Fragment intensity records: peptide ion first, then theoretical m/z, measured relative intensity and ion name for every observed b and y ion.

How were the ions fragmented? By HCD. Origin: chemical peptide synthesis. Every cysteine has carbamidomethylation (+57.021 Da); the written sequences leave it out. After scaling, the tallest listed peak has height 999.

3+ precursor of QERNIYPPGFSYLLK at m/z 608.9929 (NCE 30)
(147.113,75) [y(1)]
(260.197,43) [y(2)]
(264.630,28) [b(4)²⁺]
(321.172,163) [b(5)²⁺]
(373.281,25) [y(3)]
(402.704,66) [b(6)²⁺]
(414.210,12) [b(3)]
(451.230,50) [b(7)²⁺]
(462.763,235) [y(8)²⁺]
(511.289,999) [y(9)²⁺]
(528.253,182) [b(4)]
(536.344,25) [y(4)]
(623.376,25) [y(5)]
(641.337,720) [b(5)]
(770.445,15) [y(6)]
(784.435,6) [y(13)²⁺]
(804.400,868) [b(6)]
(827.466,139) [y(7)]
(924.519,662) [y(8)]
(1021.572,617) [y(9)]
(1184.635,16) [y(10)]

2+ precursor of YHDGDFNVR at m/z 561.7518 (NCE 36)
(175.119,236) [y(1)]
(274.187,45) [y(2)]
(301.130,638) [b(2)]
(416.156,83) [b(3)]
(480.220,544) [y(8)²⁺]
(535.299,468) [y(4)]
(650.326,53) [y(5)]
(707.347,634) [y(6)]
(822.374,999) [y(7)]
(959.433,41) [y(8)]

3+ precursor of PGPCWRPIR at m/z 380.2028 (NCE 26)
(155.081,52) [b(2)]
(175.119,44) [y(1)]
(193.132,2) [y(3)²⁺]
(252.134,1) [b(3)]
(271.182,1) [y(4)²⁺]
(288.203,2) [y(2)]
(364.222,17) [y(5)²⁺]
(377.676,7) [b(6)²⁺]
(385.256,43) [y(3)]
(412.165,6) [b(4)]
(426.203,1) [b(7)²⁺]
(444.237,34) [y(6)²⁺]
(482.745,6) [b(8)²⁺]
(492.763,366) [y(7)²⁺]
(521.274,999) [y(8)²⁺]
(598.244,2) [b(5)]
(887.467,2) [y(6)]

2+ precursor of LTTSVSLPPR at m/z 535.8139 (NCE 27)
(175.119,77) [y(1)]
(215.139,221) [b(2)]
(272.172,39) [y(2)]
(334.708,24) [y(6)²⁺]
(369.224,689) [y(3)]
(403.219,36) [b(4)]
(428.748,49) [y(8)²⁺]
(479.272,32) [y(9)²⁺]
(482.309,179) [y(4)]
(502.287,48) [b(5)]
(569.341,999) [y(5)]
(589.319,15) [b(6)]
(668.409,299) [y(6)]
(702.403,16) [b(7)]
(755.441,388) [y(7)]
(856.489,665) [y(8)]
(957.536,120) [y(9)]

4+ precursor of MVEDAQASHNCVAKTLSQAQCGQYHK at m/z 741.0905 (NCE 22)
(147.113,33) [y(1)]
(231.116,543) [b(2)]
(284.172,26) [y(2)]
(360.159,96) [b(3)]
(396.677,16) [y(6)²⁺]
(447.235,14) [y(3)]
(460.706,12) [y(7)²⁺]
(475.186,42) [b(4)]
(496.224,27) [y(8)²⁺]
(546.223,36) [b(5)]
(622.245,16) [b(11)²⁺]
(632.315,50) [y(5)]
(657.640,18) [b(18)³⁺]
(674.281,14) [b(6)]
(681.319,39) [b(19)³⁺]
(707.298,13) [b(13)²⁺]
(710.670,20) [y(18)³⁺]
(710.836,32) [y(12)²⁺]
(724.005,27) [b(20)³⁺]
(739.681,65) [y(19)³⁺]
(763.360,94) [y(20)³⁺]
(771.345,16) [b(14)²⁺]
(774.883,14) [y(13)²⁺]
(777.349,19) [b(21)³⁺]
(792.346,93) [y(6)]
(806.046,97) [y(21)³⁺]
(810.402,36) [y(14)²⁺]
(829.725,113) [y(22)³⁺]
(868.068,240) [y(23)³⁺]
(911.082,999) [y(24)³⁺]
(920.404,27) [y(7)]
(939.083,25) [b(25)³⁺]
(944.105,200) [y(25)³⁺]
(985.957,21) [b(18)²⁺]
(991.441,30) [y(8)]
(1021.475,28) [b(19)²⁺]
(1085.504,17) [b(20)²⁺]

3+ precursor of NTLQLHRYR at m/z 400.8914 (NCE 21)
(175.119,8) [y(1)]
(216.098,94) [b(2)]
(247.645,14) [y(3)²⁺]
(316.175,33) [y(4)²⁺]
(329.182,16) [b(3)]
(338.182,14) [y(2)]
(372.717,67) [y(5)²⁺]
(436.746,331) [y(6)²⁺]
(493.288,999) [y(7)²⁺]
(494.283,62) [y(3)]
(543.812,344) [y(8)²⁺]

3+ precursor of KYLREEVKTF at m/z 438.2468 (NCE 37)
(166.086,999) [y(1)]
(267.134,555) [y(2)]
(292.166,29) [b(2)]
(395.229,91) [y(3)]
(410.222,22) [b(6)²⁺]
(459.756,62) [b(7)²⁺]
(494.297,19) [y(4)]
(511.287,83) [y(8)²⁺]
(523.803,18) [b(8)²⁺]
(592.819,67) [y(9)²⁺]
(819.436,240) [b(6)]
(908.484,36) [y(7)]
(918.504,883) [b(7)]

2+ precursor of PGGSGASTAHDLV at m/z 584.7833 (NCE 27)
(118.086,18) [y(1)]
(155.081,98) [b(2)]
(212.103,62) [b(3)]
(231.170,51) [y(2)]
(299.135,75) [b(4)]
(346.197,12) [y(3)]
(356.156,17) [b(5)]
(412.188,88) [b(10)²⁺]
(427.194,61) [b(6)]
(469.702,999) [b(11)²⁺]
(483.256,93) [y(4)]
(514.226,19) [b(7)]
(526.244,651) [b(12)²⁺]
(536.257,10) [y(12)²⁺]
(554.293,36) [y(5)]
(615.273,19) [b(8)]
(655.341,34) [y(6)]
(686.310,37) [b(9)]
(742.373,76) [y(7)]
(813.410,34) [y(8)]
(823.369,50) [b(10)]
(870.432,72) [y(9)]
(938.396,57) [b(11)]
(957.464,31) [y(10)]
(1014.485,77) [y(11)]
(1051.480,15) [b(12)]
(1071.506,170) [y(12)]